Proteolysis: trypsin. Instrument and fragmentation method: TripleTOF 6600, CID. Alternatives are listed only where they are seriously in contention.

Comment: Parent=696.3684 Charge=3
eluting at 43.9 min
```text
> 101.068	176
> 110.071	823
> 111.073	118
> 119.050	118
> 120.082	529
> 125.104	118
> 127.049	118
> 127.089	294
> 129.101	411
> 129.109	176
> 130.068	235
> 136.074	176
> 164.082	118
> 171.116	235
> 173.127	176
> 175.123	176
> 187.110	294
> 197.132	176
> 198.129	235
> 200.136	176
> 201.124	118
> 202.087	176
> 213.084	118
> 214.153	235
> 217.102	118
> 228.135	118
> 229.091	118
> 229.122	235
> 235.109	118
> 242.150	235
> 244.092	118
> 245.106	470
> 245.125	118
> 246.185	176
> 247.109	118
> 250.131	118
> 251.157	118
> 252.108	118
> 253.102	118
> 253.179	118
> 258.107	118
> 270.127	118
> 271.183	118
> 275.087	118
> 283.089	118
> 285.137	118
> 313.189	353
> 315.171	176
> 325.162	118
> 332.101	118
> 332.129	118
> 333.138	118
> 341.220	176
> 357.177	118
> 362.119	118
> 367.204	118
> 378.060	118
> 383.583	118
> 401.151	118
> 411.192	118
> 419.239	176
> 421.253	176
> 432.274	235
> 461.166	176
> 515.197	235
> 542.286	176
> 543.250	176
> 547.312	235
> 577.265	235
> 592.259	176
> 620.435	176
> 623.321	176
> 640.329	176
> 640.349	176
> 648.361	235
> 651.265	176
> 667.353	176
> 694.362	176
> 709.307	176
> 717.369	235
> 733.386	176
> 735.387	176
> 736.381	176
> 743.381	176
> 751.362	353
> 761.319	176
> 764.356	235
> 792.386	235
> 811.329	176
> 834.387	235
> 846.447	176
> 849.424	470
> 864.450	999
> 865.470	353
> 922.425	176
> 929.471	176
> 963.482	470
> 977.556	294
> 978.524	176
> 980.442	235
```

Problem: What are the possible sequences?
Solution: GLLHSDQILFNGGSTDSVVK - 99%

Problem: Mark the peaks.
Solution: 246.185 -> y2+; 173.127 -> y3++; 432.274 -> y4+; 547.312 -> y5+; 648.361 -> y6+; 735.387 -> y7+; 849.424 -> y9+; 963.482 -> y10+; 171.116 -> b2+; 421.253 -> b4+; 623.321 -> b6+; 751.362 -> b7+; 864.450 -> b8+; 977.556 -> b9+; 129.101 -> y1-H2O+; 717.369 -> y7-H2O+; 846.447 -> b8-H2O+; 357.177 -> int(DQI); 110.071 -> Imm-H; 120.082 -> Imm-F

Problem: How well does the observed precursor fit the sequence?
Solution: The calculated m/z is 696.3638, so the error is +6.6 ppm.